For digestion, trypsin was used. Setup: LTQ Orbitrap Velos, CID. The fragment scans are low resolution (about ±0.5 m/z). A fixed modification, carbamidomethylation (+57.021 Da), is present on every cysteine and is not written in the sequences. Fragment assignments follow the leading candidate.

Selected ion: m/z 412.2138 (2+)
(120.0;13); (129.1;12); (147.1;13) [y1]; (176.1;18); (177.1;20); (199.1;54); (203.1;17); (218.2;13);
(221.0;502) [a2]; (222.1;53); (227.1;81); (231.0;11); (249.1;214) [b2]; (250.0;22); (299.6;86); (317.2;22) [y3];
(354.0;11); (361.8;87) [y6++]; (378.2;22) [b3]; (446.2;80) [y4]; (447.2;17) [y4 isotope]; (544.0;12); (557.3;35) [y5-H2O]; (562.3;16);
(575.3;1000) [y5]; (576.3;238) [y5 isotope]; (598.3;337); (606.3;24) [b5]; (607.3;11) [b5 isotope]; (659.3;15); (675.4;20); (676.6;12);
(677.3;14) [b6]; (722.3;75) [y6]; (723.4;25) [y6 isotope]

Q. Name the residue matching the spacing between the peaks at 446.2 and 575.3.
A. Observed difference: 129.1. Matching residue: glutamate (E). Residue mass: 129.0.

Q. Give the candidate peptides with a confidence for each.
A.
1. TFEEVAK, 99%

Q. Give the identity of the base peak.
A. Identity of m/z 575.3: y5 - the last 5 residues (EEVAK), charge 1+.

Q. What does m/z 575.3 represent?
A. m/z 575.3 is identified as y5, representing the last 5 residues (EEVAK), charge 1+.

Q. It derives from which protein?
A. L-ribulose-5-phosphate 4-epimerase (araD, Q600L6, Mesomycoplasma hyopneumoniae), residues 196 to 202.

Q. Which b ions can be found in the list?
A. b2, b3, b5 and b6.